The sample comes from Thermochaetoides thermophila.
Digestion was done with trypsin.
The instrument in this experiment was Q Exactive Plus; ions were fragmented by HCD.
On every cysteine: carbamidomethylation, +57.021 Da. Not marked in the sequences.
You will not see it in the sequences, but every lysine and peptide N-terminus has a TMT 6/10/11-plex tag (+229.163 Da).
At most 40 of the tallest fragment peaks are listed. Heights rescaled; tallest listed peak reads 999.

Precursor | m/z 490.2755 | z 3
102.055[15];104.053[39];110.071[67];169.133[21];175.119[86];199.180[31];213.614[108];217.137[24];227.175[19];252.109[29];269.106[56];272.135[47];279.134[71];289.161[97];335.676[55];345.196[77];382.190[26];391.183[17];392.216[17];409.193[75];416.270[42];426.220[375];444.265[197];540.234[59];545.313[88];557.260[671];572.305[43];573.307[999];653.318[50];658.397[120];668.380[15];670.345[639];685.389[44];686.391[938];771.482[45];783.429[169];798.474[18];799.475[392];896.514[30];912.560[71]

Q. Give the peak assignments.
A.
mz,ion
175.119,y1+ +R
289.161,y2+ +N
426.220,y3+ +H
213.614,y3++
557.260,y4+ +M
279.134,y4++
670.345,y5+ +L
335.676,y5++
783.429,y6+ +L
392.216,y6++
896.514,y7+ +L
345.196,b1+ +D
444.265,b2+ +V
573.307,b3+ +E
686.391,b4+ +L
799.475,b5+ +L
912.560,b6+ +L
272.135,y2-NH3+
409.193,y3-NH3+
540.234,y4-NH3+
653.318,y5-NH3+
668.380,b4-H2O+
416.270,a2+
545.313,a3+
658.397,a4+
771.482,a5+
199.180,int. LL-CO
227.175,int. LL
252.109,int. HN
269.106,int. MH
382.190,int. LMH
102.055,immonium E
104.053,immonium M
110.071,immonium H

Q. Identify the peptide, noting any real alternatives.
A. DVELLLMHNR
Match probability: 99%
Alternative assignments: none

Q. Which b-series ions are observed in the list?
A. b1, b2, b3, b4, b5 and b6.

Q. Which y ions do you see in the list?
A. y1, y2, y3, y4, y5, y6 and y7.

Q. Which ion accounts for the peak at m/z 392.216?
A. m/z 392.216 represents y6++, namely the last 6 residues (LLMHNR), charge 2+.